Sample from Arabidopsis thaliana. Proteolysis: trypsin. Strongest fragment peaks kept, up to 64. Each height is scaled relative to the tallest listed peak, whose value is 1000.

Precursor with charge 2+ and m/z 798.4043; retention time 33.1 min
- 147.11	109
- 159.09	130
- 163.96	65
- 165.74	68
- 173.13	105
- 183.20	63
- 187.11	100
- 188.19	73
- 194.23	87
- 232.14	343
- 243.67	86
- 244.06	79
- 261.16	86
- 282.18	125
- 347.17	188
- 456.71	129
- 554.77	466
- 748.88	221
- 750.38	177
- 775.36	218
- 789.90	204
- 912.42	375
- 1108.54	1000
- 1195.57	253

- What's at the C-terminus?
  Arginine, i.e. R.

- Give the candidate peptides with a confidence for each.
  VSLTSPVHVDVDDGR
Confidence: 99%

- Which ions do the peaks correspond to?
  y2 = 232.14, y3 = 347.17, y7 = 775.36, y8 = 912.42, y8^2+ = 456.71, y10 = 1108.54, y10^2+ = 554.77, y11 = 1195.57, y14^2+ = 748.88, b2 = 187.11, b3-H2O = 282.18, precursor-NH3^2+ = 789.90

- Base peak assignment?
  m/z 1108.54 = y10; the last 10 residues (PVHVDVDDGR), charge 1+.